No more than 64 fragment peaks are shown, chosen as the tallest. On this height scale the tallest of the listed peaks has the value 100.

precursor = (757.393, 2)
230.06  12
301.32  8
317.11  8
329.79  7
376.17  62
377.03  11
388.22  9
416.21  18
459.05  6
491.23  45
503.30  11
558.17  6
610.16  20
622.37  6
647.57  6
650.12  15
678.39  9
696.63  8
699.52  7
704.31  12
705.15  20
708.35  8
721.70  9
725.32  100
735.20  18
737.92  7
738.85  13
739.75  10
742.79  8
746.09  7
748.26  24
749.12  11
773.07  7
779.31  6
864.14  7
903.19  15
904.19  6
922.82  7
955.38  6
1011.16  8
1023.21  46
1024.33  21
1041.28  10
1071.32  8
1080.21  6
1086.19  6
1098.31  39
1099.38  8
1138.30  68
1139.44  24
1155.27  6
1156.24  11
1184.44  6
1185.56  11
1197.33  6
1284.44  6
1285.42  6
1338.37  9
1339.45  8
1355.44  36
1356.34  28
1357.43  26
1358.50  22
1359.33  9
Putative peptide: (+229.16)-SVSFEEDDK(+229.16)
Chance of being right: 99%
Intensity explained: 45%
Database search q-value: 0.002
Source protein: Transmembrane 9 superfamily member 2 (TM9SF2, Q99805)
Protein positions: 272-280
Protein's organism: Homo sapiens
Stretches of unproven order: E6-D7
Peak identities:
| m/z | ion |
|---|---|
| 376.17 | y1 |
| 491.23 | y2 |
| 735.20 | y4 |
| 864.14 | y5 |
| 1011.16 | y6 |
| 1098.31 | y7 |
| 1197.33 | y8 |
| 317.11 | b1 |
| 416.21 | b2 |
| 503.30 | b3 |
| 650.12 | b4 |
| 779.31 | b5 |
| 1023.21 | b7 |
| 1138.30 | b8 |
| 1080.21 | y7-H2O |
| 388.22 | a2 |
| 748.26 | p-H2O++ |
| 377.03 | y1 M+1 |
| 1024.33 | b7 M+1 |
| 1099.38 | y7 M+1 |
| 1139.44 | b8 M+1 |

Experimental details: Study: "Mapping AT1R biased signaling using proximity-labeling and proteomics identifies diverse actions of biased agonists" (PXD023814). Sample: Homo sapiens. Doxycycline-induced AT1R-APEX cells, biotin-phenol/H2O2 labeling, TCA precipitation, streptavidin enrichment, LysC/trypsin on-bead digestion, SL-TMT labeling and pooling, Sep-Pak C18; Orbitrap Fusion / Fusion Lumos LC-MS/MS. Sample conditions: material: cells (streptavidin-enriched proximity-labeled proteins); genotype: doxycycline-inducible AT1R-APEX overexpression; extract: biotin-streptavidin enrichment; method: TMT multiplexed labeling, Orbitrap. enzyme=trypsin. Peptides were fragmented with CID. Fragments were measured at unit resolution, so match them within 0.5 m/z.